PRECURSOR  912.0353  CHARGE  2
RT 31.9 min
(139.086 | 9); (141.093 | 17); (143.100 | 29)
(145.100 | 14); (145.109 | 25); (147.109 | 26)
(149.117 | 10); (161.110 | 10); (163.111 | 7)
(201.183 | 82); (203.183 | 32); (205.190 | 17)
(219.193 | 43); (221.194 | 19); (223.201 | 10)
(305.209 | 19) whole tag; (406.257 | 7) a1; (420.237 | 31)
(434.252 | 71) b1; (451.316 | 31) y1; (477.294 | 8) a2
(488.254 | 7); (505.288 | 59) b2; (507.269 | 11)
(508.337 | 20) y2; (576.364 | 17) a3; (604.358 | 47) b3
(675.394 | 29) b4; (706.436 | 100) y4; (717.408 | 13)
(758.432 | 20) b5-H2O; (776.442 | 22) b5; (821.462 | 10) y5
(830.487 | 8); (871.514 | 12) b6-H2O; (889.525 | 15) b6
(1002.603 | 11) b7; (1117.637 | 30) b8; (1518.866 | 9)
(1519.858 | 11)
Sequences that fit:
  (+304.21)-EAVATLLDPTGK(+304.21), probability 99%
Molecular formula: C67[13C]14H139N19[15N]2O25; Calculated mass: 1822.0661 Da; Share of listed intensity explained: 54%; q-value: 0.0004; Organism: Microcystis aeruginosa; Observed mass: 1822.056 Da; Order not fixed by the main ion series: P9-T10

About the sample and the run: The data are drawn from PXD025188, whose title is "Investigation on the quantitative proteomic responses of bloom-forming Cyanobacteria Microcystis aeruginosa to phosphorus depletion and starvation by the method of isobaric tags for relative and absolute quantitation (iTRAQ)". The sample was prepared from Microcystis aeruginosa. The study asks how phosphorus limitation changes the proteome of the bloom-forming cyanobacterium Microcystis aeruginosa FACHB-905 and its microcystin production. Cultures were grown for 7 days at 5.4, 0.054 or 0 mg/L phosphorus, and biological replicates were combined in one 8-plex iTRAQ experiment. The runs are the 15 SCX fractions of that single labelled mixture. Conditions of this sample: strain: FACHB-905; material: cells; medium: BG-11 with varied phosphorus; time: 7 days; mixed conditions: phosphorus 5.4 mg/L (2 replicates), 0.054 mg/L (3 replicates), 0 mg/L (3 replicates); fraction: SCX fraction 5. Digest: trypsin. Acquisition: HCD on Q Exactive HF.